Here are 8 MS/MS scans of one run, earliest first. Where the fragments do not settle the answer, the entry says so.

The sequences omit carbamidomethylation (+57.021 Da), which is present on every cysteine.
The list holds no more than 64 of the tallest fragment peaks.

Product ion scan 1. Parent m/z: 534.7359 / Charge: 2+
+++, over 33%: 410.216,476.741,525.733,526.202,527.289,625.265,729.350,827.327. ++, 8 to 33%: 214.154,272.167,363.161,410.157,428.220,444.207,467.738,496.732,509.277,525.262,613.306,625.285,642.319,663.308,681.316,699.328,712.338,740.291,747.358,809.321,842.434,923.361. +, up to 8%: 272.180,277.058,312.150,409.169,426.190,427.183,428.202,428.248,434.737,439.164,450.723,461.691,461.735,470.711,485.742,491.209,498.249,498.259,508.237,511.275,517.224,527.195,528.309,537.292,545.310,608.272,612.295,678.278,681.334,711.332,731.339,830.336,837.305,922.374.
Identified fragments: 272.167 = y2 +PR | 439.164 = y3 +S[+79.9663] | 526.202 = y4 +S | 625.265 = y5 +V | 740.291 = y6 +D | 827.327 = y7 +S | 470.711 = y8++ +L | 444.207 = b4 | 428.220 = y4-H3PO4 | 527.289 = y5-H3PO4 | 642.319 = y6-H3PO4 | 729.350 = y7-H3PO4 | 809.321 = y7-H2O | 842.434 = y8-H3PO4 | 312.150 = b3-NH3 | 426.190 = b4-H2O | 427.183 = b4-NH3 | 525.262 = b5-H2O | 612.295 = b6-H2O | 699.328 = b7-H3PO4 | 214.154 = a2 | 485.742 = precursor-H3PO4++ | 525.733 = precursor-H2O++
First choice: QLSDVSS[+79.9663]PR
How sure: 95%
Calculated monoisotopic mass: 1067.4649 Da
Explained intensity: 63%
Bonds covered: 7 of 8
Protein match: Ankycorbin (RAI14, Q9P0K7)
Species: Homo sapiens

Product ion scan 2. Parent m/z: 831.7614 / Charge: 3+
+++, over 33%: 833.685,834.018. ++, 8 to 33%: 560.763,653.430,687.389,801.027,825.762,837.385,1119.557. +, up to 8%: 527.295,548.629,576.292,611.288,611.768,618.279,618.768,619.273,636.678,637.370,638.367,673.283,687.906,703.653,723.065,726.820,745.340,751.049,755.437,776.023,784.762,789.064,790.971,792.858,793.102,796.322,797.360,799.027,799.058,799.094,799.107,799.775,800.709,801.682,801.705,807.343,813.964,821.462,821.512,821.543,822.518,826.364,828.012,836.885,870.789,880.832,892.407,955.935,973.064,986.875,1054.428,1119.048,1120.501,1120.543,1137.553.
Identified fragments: 1120.501 = y10 | 560.763 = y10++ | 611.288 = y11++ +T | 836.885 = y16++ | 1119.048 = y22++ | 789.064 = y23+++ +K | 653.430 = b6 | 821.512 = b8 +PA | 687.389 = b14++ | 799.107 = precursor-H3PO4+++ | 825.762 = precursor-H2O+++ | 837.385 = y16++ 13C
First choice: KKPSVLPAPPEGATPTS[+79.9663]PVGHFAK
How sure: 55%
Other contenders: KKPSVLPAPPEGATPT[+79.9663]SPVGHFAK [5%]

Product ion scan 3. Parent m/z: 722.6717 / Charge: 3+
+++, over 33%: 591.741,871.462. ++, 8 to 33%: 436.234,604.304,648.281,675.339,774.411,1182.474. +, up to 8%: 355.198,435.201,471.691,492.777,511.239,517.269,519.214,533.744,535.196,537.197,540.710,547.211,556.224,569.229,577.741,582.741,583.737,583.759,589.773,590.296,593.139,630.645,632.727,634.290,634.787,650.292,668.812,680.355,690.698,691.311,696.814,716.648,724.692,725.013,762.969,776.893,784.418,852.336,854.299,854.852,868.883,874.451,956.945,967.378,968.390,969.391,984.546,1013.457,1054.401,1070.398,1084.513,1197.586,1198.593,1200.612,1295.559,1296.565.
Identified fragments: 517.269 = y5 | 604.304 = y6 +S | 675.339 = y7 +A | 774.411 = y8 +V | 871.462 = y9 +P | 436.234 = y9++ | 984.546 = y10 +L | 492.777 = y10++ | 854.299 = b7 | 967.378 = b8 +I | 1054.401 = b9 +S | 556.224 = b10++ +G | 1182.474 = b11 +A | 591.741 = b11++ | 1295.559 = b12 +L | 648.281 = b12++ | 696.814 = b13++ +P | 776.893 = y16-H2O++ | 435.201 = b8-H3PO4++ | 1013.457 = b10-H3PO4 | 547.211 = b10-H2O++ | 1084.513 = b11-H3PO4 | 582.741 = b11-H2O++ | 1197.586 = b12-H3PO4 | 355.198 = int PVAS | 968.390 = b8 13C | 969.391 = b8 13C2 | 1198.593 = b12-H3PO4 13C
First choice: S[+79.9663]SRGQEEISGALPVASPASSR
How sure: 50%
Other contenders: SS[+79.9663]RGQEEISGALPVASPASSR [45%]
Protein match: Methionine synthase reductase (MTRR, Q9UBK8)
Species: Homo sapiens

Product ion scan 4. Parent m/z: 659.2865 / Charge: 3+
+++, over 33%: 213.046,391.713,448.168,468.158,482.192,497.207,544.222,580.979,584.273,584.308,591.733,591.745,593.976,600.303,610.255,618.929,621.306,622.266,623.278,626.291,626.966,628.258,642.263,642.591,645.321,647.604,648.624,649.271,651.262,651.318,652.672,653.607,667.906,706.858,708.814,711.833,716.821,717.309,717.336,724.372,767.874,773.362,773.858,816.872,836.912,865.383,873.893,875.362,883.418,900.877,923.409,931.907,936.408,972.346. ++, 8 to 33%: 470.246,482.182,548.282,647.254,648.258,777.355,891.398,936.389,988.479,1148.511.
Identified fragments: 972.346 = y8 | 591.745 = y10++ +PL | 716.821 = y12++ +LH | 773.362 = y13++ +I | 816.872 = y14++ +S | 873.893 = y15++ +N | 651.262 = y11-H2O++ | 724.372 = y13-H3PO4++ | 767.874 = y14-H3PO4++ | 865.383 = y15-NH3++ | 777.355 = b7-NH3 | 653.607 = precursor-NH3+++ | 773.858 = y13++ 13C
First choice: NDNSILHPLGTCS[+79.9663]PQDK
How sure: 85%
Calculated monoisotopic mass: 1974.8507 Da
Explained intensity: 23%
Bonds covered: 6 of 16
Protein match: Partitioning defective 3 homolog B (PARD3B, Q8TEW8)
Species: Homo sapiens

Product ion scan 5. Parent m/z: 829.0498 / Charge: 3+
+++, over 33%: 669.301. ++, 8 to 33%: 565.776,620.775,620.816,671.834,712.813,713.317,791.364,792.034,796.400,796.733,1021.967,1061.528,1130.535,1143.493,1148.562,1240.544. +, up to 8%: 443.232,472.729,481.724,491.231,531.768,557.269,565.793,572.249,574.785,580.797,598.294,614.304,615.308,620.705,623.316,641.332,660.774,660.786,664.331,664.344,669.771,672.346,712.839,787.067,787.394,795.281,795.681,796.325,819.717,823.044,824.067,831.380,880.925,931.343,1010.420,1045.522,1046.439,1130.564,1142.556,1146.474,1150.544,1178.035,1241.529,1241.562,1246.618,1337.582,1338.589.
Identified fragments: 1046.439 = y9 | 1143.493 = y10 +P | 572.249 = y10++ | 1240.544 = y11 +P | 620.775 = y11++ | 669.301 = y12++ +P | 712.813 = y13++ +S | 1021.967 = y19++ | 791.364 = y22+++ +PMT | 443.232 = b4 | 641.332 = b6 +PT | 1061.528 = b10 | 1148.562 = b11 +S | 1045.522 = y10-H3PO4 | 1142.556 = y11-H3PO4 | 660.786 = y12-NH3++ | 623.316 = b6-H2O | 796.400 = precursor-H3PO4+++ | 823.044 = precursor-H2O+++ | 713.317 = y13++ 13C | 796.733 = precursor-H3PO4+++ 13C
First choice: IPMTPTSSFVSPPPPTAS[+79.9663]PHSNR
How sure: 65%
Other contenders: IPMTPTSSFVSPPPPTASPHS[+79.9663]NR [20%]
Protein match: Interferon regulatory factor 2-binding protein 2 (IRF2BP2, Q7Z5L9)
Species: Homo sapiens

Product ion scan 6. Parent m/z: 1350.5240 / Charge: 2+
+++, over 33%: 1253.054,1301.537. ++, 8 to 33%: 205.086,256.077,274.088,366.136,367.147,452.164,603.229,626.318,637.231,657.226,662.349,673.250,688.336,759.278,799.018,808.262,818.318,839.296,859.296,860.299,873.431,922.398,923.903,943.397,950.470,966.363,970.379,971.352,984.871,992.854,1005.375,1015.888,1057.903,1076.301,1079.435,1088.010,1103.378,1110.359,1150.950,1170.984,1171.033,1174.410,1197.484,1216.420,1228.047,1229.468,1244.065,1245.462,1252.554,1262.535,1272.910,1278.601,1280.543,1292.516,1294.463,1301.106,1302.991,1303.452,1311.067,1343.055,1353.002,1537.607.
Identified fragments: 662.349 = y5 | 1197.484 = b10 | 1301.537 = precursor-H3PO4++
First choice: S[+79.9663]EDSLLRNSDEEES[+79.9663]ASESELWK
How sure: 25%
Other contenders: S[+79.9663]EDSLLRNSDEEESAS[+79.9663]ESELWK [20%]; S[+79.9663]EDSLLRNS[+79.9663]DEEESASESELWK [5%]

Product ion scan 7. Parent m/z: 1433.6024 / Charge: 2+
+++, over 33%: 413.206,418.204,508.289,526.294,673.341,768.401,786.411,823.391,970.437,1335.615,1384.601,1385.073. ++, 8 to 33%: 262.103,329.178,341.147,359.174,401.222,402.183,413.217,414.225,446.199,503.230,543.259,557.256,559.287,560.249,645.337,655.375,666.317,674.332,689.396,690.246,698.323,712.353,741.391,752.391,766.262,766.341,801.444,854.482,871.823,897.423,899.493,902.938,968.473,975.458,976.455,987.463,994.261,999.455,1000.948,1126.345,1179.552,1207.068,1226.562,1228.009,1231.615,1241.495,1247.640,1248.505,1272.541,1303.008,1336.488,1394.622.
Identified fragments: 413.217 = y3 +HEK | 526.294 = y4 +I | 712.353 = y6 +GE | 970.437 = y8 +EE | 503.230 = b5 | 560.249 = b6 +G | 673.341 = b7 +L | 786.411 = b8 +I | 899.493 = b9 +L | 1247.640 = b12 +QGY | 508.289 = y4-H2O | 823.391 = y7-H2O | 768.401 = b8-H2O | 645.337 = a7 | 1384.601 = precursor-H3PO4++ | 359.174 = int GMGL
First choice: VQSGMGLILQGYES[+79.9663]GS[+79.9663]EEEGEIHEK
How sure: 70%
Other contenders: VQSGMGLILQGY[+79.9663]ESGS[+79.9663]EEEGEIHEK [10%]; VQSGMGLILQGY[+79.9663]ES[+79.9663]GSEEEGEIHEK [10%]
Protein match: Serine/threonine-protein kinase PRP4 homolog (PRP4K, Q13523)
Species: Homo sapiens

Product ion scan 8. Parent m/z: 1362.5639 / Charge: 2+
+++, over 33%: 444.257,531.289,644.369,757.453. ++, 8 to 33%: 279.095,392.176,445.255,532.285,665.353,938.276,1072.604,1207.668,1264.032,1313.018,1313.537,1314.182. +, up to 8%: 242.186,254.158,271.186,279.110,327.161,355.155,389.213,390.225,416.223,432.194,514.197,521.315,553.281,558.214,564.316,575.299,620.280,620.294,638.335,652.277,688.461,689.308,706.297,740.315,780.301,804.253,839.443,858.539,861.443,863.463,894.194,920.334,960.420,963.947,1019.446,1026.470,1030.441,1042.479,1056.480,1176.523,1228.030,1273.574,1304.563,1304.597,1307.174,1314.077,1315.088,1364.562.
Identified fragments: 444.257 = y4 | 531.289 = y5 +S | 644.369 = y6 +L | 757.453 = y7 +I | 1072.604 = y10 +DTV | 279.095 = b2 +DY | 392.176 = b3 +I | 620.294 = b5 +LD | 960.420 = y18-H3PO4++ | 689.308 = b6-H2O
First choice: DYILDSEGDSDDS[+79.9663]CDTVILSPTAR
How sure: 40%
Other contenders: DYILDSEGDS[+79.9663]DDSCDTVILSPTAR [30%]; DYILDS[+79.9663]EGDSDDSCDTVILSPTAR [15%]
Protein match: SPRY domain-containing protein 3 (SPRYD3, Q8NCJ5)
Species: Homo sapiens

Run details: Material from Homo sapiens was analysed. The protein sample was treated with trypsin for digestion. The peptides were measured on autoflex.